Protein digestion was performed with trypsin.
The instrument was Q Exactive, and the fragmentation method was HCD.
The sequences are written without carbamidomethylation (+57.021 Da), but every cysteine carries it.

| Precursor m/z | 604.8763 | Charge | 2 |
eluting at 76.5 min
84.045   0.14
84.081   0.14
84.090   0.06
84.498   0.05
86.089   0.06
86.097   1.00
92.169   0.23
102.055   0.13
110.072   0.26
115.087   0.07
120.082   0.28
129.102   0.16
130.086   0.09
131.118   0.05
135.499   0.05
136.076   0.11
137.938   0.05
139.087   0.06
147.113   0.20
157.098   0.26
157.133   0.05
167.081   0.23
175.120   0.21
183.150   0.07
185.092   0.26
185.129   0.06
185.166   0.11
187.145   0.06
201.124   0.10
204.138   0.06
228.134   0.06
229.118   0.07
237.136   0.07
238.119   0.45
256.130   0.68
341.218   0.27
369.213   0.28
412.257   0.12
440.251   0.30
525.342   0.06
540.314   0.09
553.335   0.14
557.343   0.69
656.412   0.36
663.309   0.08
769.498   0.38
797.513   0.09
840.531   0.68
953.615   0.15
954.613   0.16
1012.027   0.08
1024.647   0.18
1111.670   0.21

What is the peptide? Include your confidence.
PSALALVPLTAR
Estimated probability: 0.99

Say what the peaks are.
immonium L/I (86.097) | a2 (157.098) | AL-CO internal (157.133) | b2-H2O (167.081) | y1 (175.120) | b2 (185.092) | AL internal (185.129) | a3 (228.134) | b3-H2O (238.119) | b3 (256.130) | a4 (341.218) | b4 (369.213) | y8-NH3^2 (412.257) | b5 (440.251) | a6 (525.342) | y5-NH3 (540.314) | b6 (553.335) | y5 (557.343) | y6 (656.412) | y7 (769.498) | y8 (840.531) | y9 (953.615) | y9 iso1 (954.613) | y10 (1024.647)

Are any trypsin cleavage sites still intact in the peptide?
Missed sites: 0.

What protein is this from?
Coiled-coil domain-containing protein 177 (Ccdc177, Q3UHB8), residues 289 to 300.

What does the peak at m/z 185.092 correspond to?
The signal at m/z 185.092 is annotated b2: the first 2 residues (PS), charge 1+.

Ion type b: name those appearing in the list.
b2, b3, b4, b5 and b6.